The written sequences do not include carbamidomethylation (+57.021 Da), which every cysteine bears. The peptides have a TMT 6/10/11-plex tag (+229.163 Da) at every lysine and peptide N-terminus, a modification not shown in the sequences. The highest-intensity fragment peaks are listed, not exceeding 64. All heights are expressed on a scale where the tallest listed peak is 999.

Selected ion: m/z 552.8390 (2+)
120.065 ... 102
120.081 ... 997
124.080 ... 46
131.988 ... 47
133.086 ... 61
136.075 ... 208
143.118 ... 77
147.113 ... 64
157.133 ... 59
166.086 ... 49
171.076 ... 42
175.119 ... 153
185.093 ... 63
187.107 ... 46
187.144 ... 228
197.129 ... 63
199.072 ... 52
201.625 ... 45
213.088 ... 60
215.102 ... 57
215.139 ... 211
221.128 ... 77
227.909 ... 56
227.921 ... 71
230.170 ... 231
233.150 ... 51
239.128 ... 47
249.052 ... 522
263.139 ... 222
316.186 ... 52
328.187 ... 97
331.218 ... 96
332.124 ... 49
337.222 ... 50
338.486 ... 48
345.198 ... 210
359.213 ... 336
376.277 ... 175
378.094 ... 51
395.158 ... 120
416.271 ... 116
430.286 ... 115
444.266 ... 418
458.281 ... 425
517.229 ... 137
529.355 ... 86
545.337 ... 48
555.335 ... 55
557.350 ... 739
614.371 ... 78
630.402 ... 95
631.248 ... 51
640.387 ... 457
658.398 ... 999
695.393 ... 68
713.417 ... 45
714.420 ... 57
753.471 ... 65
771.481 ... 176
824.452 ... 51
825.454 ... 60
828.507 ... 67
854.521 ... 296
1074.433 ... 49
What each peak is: 120.065 y1, 233.150 y2, 345.198 b1, 444.266 b2, 557.350 b3, 658.398 b4, 771.481 b5, 215.139 y2-H2O, 316.186 y3-H2O, 640.387 b4-H2O, 753.471 b5-H2O, 854.521 b6-H2O, 416.271 a2, 529.355 a3, 630.402 a4, 230.170 whole tag
Best hit: DVLTITLT (99%)
Modified residues: only the fixed ones | Chemical formula: C47[13C]4H90N9[15N]O16 | Calculated mass: 1103.6641 Da | Precursor mass error: -0.6 ppm | Backbone bonds with an ion: 7 of 7 | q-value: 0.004 | Neutral mass: 1103.663 Da | Order taken from the database: none

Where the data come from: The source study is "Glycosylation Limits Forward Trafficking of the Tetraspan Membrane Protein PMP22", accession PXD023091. Organism of origin: Homo sapiens. Experimental condition: strain: HEK293; material: cell lysate; treatment: anti-myc co-immunoprecipitation (PMP22 bait); extract: anti-myc immunoprecipitate; method: TMT 6-plex, MudPIT LC-MS/MS. Digestion was done with trypsin. Fragmentation used: HCD.